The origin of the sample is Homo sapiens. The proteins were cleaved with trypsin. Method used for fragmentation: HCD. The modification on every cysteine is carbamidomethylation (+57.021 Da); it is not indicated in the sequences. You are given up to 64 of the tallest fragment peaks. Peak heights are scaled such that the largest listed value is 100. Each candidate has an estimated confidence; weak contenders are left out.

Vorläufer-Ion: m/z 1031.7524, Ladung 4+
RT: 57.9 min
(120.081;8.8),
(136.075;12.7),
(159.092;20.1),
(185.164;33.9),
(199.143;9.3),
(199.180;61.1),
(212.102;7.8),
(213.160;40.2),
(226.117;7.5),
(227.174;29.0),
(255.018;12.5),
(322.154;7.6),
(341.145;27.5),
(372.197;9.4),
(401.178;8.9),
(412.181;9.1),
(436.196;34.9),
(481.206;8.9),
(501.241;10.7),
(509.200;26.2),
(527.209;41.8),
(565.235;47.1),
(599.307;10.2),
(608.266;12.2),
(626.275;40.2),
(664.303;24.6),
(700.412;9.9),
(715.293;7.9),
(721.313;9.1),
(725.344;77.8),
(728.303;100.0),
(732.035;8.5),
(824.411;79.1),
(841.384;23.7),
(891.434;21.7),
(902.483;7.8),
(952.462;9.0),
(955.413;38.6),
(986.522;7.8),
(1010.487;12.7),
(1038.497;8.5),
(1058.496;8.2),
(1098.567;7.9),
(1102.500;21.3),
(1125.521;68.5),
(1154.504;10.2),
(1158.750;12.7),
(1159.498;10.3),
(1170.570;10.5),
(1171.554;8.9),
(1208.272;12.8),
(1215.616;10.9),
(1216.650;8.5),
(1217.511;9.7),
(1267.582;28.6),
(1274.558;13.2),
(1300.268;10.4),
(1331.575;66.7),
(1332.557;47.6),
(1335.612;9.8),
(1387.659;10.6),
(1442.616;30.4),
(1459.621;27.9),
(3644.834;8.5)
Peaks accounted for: 322.154: y2 +M[+15.9949]R, 436.196: y3 +N, 565.235: y4 +E, 728.303: y5 +Y, 841.384: y6 +L, 955.413: y7 +N, 1102.500: y8 +F, 1217.511: y9 +D, 1274.558: y10 +G, 1331.575: y11 +G, 1459.621: y12 +Q, 1058.496: y28 3+, 1267.582: y35 3+, 227.174: b2 +II, 372.197: y3-CH4SO, 501.241: y4-CH4SO, 664.303: y5-CH4SO, 891.434: y7-CH4SO, 1038.497: y8-CH4SO, 1442.616: y12-NH3, 721.313: y12-H2O 2+, 199.180: a2, 199.143: internal-VV, 226.117: internal-PGA, 341.145: internal-PGAD, 401.178: internal-VWD, 412.181: internal-PGADA, 527.209: internal-PGADAD, 120.081: immonium F, 136.075: immonium Y, 159.092: immonium W
Best candidate: IIPGADADVVVWDPEATKTISASTQVQGGDFNLYENM[+15.9949]R
Confidence in the match: 90%
Alternatives: none found
Mods: oxidation on M37
From protein: Dihydropyrimidinase-related protein 5 (DPYSL5, Q9BPU6)
Taxon: Homo sapiens